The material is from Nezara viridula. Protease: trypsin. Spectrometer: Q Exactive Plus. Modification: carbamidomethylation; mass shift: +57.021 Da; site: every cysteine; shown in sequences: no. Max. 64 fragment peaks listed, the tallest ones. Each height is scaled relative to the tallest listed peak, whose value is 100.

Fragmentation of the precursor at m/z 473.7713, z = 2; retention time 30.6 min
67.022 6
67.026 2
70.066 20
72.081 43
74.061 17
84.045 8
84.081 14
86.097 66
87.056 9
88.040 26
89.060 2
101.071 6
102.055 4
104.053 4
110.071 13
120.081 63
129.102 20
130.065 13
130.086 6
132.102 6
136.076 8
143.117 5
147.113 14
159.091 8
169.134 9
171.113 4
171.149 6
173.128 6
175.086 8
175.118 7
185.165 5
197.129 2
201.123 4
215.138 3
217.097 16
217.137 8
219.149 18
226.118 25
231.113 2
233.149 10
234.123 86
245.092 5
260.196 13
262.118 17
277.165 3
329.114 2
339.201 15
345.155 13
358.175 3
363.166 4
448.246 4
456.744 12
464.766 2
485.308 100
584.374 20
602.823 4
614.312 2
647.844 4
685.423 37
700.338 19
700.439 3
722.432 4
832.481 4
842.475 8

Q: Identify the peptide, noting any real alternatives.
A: NFTVPQIK, 99%

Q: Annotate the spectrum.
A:
m/z 147.113: y_1
m/z 260.196: y_2
m/z 485.308: y_4
m/z 584.374: y_5
m/z 685.423: y_6
m/z 262.118: b_2
m/z 363.166: b_3
m/z 129.102: y_1-H2O
m/z 130.086: y_1-NH3
m/z 245.092: b_2-NH3
m/z 345.155: b_3-H2O
m/z 87.056: a_1
m/z 234.123: a_2
m/z 464.766: precursor-H2O(2+)
m/z 169.134: int(VP-CO)
m/z 173.128: int(TV-CO)
m/z 197.129: int(VP)
m/z 201.123: int(TV)
m/z 226.118: int(PQ)
m/z 339.201: int(PQI)
m/z 70.066: imm P
m/z 72.081: imm V
m/z 74.061: imm T
m/z 84.045: imm Q-NH3
m/z 84.081: imm K-NH3
m/z 86.097: imm L/I
m/z 101.071: imm Q
m/z 120.081: imm F

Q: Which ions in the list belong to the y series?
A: y1, y2, y4, y5 and y6.

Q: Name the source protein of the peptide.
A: serine--tRNA ligase (NEZAVI_LOCUS10648, A0A9P0HH46), residues 184 to 191.

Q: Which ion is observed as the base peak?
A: m/z 485.308: y_4, the last 4 residues (PQIK), charge 1+.